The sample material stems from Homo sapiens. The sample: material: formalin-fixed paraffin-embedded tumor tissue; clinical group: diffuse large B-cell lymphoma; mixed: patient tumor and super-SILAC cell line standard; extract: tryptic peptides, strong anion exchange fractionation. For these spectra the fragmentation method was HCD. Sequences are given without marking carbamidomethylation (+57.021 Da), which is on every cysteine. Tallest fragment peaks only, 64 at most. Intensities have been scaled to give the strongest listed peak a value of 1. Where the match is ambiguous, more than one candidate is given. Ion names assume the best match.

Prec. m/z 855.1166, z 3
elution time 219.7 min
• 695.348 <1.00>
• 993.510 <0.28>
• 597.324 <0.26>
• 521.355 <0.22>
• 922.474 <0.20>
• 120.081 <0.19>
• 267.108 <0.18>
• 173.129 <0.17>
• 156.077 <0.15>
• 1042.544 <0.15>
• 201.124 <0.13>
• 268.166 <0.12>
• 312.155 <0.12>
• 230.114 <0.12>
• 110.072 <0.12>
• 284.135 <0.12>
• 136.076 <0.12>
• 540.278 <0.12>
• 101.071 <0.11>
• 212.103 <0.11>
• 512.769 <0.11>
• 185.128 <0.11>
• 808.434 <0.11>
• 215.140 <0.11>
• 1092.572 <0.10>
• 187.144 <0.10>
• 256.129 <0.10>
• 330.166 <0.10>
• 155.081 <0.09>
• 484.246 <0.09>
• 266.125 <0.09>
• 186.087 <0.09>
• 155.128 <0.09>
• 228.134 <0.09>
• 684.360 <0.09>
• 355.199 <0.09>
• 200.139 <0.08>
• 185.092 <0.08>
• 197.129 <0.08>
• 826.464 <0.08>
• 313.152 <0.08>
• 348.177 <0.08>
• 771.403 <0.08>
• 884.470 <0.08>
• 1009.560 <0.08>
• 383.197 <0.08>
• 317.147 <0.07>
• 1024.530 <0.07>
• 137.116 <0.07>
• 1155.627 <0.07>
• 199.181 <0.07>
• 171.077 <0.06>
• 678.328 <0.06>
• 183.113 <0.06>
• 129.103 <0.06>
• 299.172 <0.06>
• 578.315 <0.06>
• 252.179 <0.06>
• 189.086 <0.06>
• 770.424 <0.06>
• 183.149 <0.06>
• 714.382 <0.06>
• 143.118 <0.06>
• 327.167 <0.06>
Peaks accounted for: 156.077 y1 +H; 284.135 y2 +Q; 695.348 y6; 348.177 y6²⁺; 808.434 y7 +L; 922.474 y8 +N; 993.510 y9 +A; 1092.572 y10 +V; 215.140 b2 +LT; 330.166 b3 +D; 484.246 b5 +PG; 597.324 b6 +L; 684.360 b7 +S; 884.470 b9 +SL; 1042.544 b11 +SA; 1155.627 b12 +L; 266.125 y2-H2O; 267.108 y2-NH3; 678.328 y6-NH3; 197.129 b2-H2O; 312.155 b3-H2O; 1024.530 b11-H2O; 187.144 a2; 155.081 internal-PG; 171.077 internal-ST-H2O; 173.129 internal-LS-CO; 183.113 internal-LS-H2O; 185.128 internal-AL; 186.087 internal-AN; 189.086 internal-ST; 200.139 internal-QV-CO; 201.124 internal-LS; 212.103 internal-PN; 228.134 internal-QV; 230.114 internal-TQ; 268.166 internal-PGL; 299.172 internal-QVA; 313.152 internal-PNT; 317.147 internal-STQ; 355.199 internal-PGLS; 540.278 internal-PNTVQ; 101.071 Imm-Q; 110.072 Imm-H
Ranking:
- LTDPGLSSLSALSTQVANLPNTVQH [0.99]
Modified residues: none | Error: -0.4 ppm | Backbone bonds with an ion: 15 of 24 | Source protein: Transcription factor 20 (TCF20, Q9UGU0) | Taxon: Homo sapiens